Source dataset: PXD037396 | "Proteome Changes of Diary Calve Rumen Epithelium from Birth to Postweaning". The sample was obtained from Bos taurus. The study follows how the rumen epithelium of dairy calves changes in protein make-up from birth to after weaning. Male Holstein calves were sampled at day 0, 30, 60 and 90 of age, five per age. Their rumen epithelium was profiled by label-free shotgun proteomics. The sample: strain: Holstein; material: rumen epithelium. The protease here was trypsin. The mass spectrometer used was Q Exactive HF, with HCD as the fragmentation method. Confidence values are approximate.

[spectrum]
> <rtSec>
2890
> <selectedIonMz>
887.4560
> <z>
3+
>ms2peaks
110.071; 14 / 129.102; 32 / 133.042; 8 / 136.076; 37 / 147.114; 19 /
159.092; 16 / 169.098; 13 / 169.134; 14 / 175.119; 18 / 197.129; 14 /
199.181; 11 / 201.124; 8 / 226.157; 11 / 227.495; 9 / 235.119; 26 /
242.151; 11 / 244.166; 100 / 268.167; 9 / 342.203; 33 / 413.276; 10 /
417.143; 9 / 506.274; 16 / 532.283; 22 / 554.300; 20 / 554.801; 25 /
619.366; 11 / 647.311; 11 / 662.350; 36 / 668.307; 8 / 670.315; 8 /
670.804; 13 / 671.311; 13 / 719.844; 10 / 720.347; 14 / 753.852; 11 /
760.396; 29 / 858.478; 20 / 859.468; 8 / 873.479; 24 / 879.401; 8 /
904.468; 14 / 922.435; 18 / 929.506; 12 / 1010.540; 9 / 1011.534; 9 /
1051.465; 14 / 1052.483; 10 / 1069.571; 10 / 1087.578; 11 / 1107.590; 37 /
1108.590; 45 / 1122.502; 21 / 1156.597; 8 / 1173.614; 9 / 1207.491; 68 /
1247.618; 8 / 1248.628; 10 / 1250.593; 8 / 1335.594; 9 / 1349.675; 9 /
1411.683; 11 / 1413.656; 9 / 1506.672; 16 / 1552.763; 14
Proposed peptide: KTCEEHQLCVVAVLPHILDTGAAGR [0.90]
Modifications: none
Precursor error: -4.2 ppm
Intensity explained: 23%
Backbone bonds with an ion: 7 of 24
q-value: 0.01
Protein match: Protein disulfide-isomerase A6 (PDIA6, A6QNL5)
Position in protein: 302-326
Protein's organism: Bos taurus
Precursor neutral mass: 2659.346 Da
Order not fixed by the main ion series: K1-L14, T20-G24
Matched peaks: {"110.071": "imm H", "175.119": "y1", "532.283": "y6", "554.300": "y11++", "554.801": "y11++ iso1", "647.311": "y7", "760.396": "y8", "873.479": "y9", "1010.540": "y10", "1107.590": "y11", "1108.590": "y11 iso1"}